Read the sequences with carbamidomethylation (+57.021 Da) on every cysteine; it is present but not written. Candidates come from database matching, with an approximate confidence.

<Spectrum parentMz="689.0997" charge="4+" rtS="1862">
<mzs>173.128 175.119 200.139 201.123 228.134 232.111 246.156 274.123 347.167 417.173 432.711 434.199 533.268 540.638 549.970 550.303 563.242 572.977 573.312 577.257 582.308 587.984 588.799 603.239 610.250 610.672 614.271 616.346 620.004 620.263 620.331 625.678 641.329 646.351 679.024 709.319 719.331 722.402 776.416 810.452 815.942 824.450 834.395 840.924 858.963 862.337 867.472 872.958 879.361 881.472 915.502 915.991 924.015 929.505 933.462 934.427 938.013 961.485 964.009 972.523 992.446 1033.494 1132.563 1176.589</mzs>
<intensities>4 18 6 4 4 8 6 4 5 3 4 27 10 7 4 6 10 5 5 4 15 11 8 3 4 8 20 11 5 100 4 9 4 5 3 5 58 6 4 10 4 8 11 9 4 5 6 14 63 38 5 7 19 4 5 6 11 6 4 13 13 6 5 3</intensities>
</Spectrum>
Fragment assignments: [(175.119, "y_1+"), (200.139, "int LN-CO"), (228.134, "int LN"), (274.123, "int LC"), (347.167, "y_3+"), (417.173, "y_4-NH3+"), (432.711, "b_7++"), (434.199, "y_4+"), (549.970, "b_13+++"), (550.303, "b_13+++ isotope"), (563.242, "y_5+"), (587.984, "b_14+++"), (603.239, "y_6-NH3+"), (614.271, "b_5+"), (620.263, "y_6+"), (625.678, "b_15+++"), (679.024, "b_16+++"), (719.331, "y_7+"), (815.942, "b_13-NH3++"), (824.450, "b_13++"), (862.337, "y_8-NH3+"), (872.958, "b_14-NH3++"), (879.361, "y_8+"), (881.472, "b_14++"), (929.505, "b_15-NH3++"), (938.013, "b_15++"), (992.446, "y_9+")]
Match: NPMRDLHIRKLCLNICVGESGDR [99%]
Elemental formula: C113H193N39O35S3 | Precursor error: +0.5 ppm | Explained intensity: 65% | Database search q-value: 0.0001 | Protein's organism: Drosophila melanogaster | Precursor neutral mass: 2752.370 Da | Residues the ladder does not order: N1-D5, L6-H7, I8-L13, G21-D22

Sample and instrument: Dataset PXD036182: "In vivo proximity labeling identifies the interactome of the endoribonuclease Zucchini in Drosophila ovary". The sample under study is from Drosophila melanogaster. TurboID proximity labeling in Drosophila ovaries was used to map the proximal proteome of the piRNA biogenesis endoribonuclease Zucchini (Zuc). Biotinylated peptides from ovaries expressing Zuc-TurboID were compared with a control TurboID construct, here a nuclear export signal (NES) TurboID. The sample: material: ovary; genotype: transgenic Zucchini-TurboID; treatment: bait: Zucchini-TurboID; extract: streptavidin-enriched biotinylated peptides. The proteins were cleaved with trypsin. Setup: Orbitrap Eclipse, HCD.